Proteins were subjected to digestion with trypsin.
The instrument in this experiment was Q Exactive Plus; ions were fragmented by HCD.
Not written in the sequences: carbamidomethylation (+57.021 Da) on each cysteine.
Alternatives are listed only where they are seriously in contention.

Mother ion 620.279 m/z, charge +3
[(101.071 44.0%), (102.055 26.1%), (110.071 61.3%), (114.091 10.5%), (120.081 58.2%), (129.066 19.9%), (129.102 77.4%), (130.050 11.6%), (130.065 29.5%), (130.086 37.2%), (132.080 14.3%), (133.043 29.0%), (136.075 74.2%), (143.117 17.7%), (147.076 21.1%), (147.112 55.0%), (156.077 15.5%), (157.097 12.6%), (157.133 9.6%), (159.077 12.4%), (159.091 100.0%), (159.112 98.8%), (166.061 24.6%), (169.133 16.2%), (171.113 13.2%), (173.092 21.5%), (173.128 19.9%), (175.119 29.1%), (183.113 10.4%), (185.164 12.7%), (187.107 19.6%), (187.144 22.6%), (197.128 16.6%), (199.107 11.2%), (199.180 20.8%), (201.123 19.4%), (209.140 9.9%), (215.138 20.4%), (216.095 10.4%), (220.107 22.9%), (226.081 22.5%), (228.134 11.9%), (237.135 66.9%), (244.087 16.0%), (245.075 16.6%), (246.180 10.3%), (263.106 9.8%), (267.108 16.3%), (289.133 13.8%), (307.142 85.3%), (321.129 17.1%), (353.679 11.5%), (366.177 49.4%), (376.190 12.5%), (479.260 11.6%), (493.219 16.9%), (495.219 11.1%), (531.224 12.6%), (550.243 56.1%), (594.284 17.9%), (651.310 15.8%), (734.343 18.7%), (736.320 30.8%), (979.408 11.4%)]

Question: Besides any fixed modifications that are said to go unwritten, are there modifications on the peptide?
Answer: Negative.

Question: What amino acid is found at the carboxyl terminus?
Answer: Lysine, i.e. K.

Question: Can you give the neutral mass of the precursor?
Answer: 1857.815 Da, which is the difference m/z − 1.00728 multiplied by 3.

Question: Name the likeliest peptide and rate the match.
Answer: VHELDGTQNEWGWCK
How sure: very high, 99%

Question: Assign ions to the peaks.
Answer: y1+ = 147.112; y2+ = 307.142; y3+ = 493.219; y4+ = 550.243; y5+ = 736.320; y7+ = 979.408; b2+ = 237.135; b3+ = 366.177; b4+ = 479.260; b5+ = 594.284; b6+ = 651.310; y1-H2O+ = 129.102; y1-NH3+ = 130.086; y2-H2O+ = 289.133; y4-NH3++ = 267.108; b7-H2O+ = 734.343; a2+ = 209.140; int. HELD = 495.219; imm(Q) = 101.071; imm(E) = 102.055; imm(H) = 110.071; imm(C(cam)) = 133.043; imm(W) = 159.091

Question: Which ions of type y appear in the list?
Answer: y1, y2, y3, y4, y5 and y7.

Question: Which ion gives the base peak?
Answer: The signal at m/z 159.091 is annotated imm(W): the immonium ion of tryptophan.

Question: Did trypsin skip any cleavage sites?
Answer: Missed sites: 0.